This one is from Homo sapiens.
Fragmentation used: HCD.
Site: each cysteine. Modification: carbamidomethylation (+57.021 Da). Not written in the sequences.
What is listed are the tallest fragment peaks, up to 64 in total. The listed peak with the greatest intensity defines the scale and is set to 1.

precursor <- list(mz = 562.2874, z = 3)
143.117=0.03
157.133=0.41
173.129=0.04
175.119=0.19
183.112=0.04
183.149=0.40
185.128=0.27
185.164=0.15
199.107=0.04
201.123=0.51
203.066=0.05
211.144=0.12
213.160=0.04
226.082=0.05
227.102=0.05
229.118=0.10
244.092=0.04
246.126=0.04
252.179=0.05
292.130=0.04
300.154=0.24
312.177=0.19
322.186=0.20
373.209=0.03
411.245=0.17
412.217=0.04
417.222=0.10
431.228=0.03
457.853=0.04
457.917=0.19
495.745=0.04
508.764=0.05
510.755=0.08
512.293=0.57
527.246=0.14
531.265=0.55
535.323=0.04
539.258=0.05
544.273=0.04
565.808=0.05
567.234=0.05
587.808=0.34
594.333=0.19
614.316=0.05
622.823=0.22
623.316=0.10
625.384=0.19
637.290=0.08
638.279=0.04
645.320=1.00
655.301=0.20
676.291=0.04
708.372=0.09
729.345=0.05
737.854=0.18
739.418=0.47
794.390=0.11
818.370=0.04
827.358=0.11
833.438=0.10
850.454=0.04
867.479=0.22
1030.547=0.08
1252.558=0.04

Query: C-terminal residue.
The residue is arginine (R).

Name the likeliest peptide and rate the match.
PLSGGDQYQNITVHR (confidence 0.99)

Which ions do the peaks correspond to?
- 512.293: y4
- 739.418: y6
- 183.149: a2
- 867.479: y7
- 655.301: b7
- 625.384: y5
- 312.177: y2
- 175.119: y1
- 737.854: y13++
- 411.245: y3
- 527.246: b6
- 211.144: b2
- 794.390: y14++
- 1030.547: y8
- 637.290: b7-H2O
- 729.345: y13-NH3++
- 850.454: y7-NH3
- 412.217: b5
- 638.279: b7-NH3
- 818.370: b8

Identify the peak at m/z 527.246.
The signal at m/z 527.246 is annotated b6: the first 6 residues (PLSGGD), charge 1+.

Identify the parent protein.
X-ray repair cross-complementing protein 5 (XRCC5, P13010), residues 67 to 81.

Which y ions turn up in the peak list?
y1, y2, y3, y4, y5, y6, y7, y8, y13 and y14.

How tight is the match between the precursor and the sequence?
That is an error of +4.4 ppm, since the calculated m/z is 562.2849.